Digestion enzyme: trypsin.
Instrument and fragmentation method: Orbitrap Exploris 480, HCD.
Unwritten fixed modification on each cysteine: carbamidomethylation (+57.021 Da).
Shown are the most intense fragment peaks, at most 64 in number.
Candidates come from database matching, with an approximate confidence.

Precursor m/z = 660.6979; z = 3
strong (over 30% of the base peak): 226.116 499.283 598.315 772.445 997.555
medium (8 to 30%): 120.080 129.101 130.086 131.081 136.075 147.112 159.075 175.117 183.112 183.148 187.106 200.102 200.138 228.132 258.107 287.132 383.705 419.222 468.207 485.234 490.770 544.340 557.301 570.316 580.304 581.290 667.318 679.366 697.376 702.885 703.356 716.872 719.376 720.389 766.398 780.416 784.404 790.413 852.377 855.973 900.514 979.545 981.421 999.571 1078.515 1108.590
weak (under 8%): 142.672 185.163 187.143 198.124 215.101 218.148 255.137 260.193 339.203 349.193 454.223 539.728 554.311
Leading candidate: QVEQLVTANPQIDAAALAK [0.99]
PTMs: none | Formula: C86H146N24O29 | Precursor error: +1.6 ppm | Share of listed intensity explained: 55% | Backbone bonds with an ion: 10 of 18 | Neutral mass: 1979.072 Da
Assigned peaks: 129.101 y1-H2O | 130.086 y1-NH3 | 147.112 y1 | 198.124 internal-PQ-CO | 200.138 a2 | 218.148 y2 | 226.116 internal-PQ | 228.132 b2 | 258.107 internal-EQ | 287.132 internal-TAN | 454.223 internal-PQID | 468.207 b4-NH3 | 485.234 b4 | 490.770 y10-NH3++ | 499.283 y10++ | 544.340 y6 | 570.316 a5 | 580.304 b5-H2O | 581.290 b5-NH3 | 598.315 b5 | 679.366 b6-H2O | 697.376 b6 | 772.445 y8 | 780.416 b7-H2O | 900.514 y9 | 979.545 y10-H2O | 997.555 y10
Probably mixed in: ADEAHSIGAEPLAGYLNPR (3+, m/z 661.00): 175.117 y1 | 719.376 y6 | 790.413 y7 | 852.377 b9 | 981.421 b10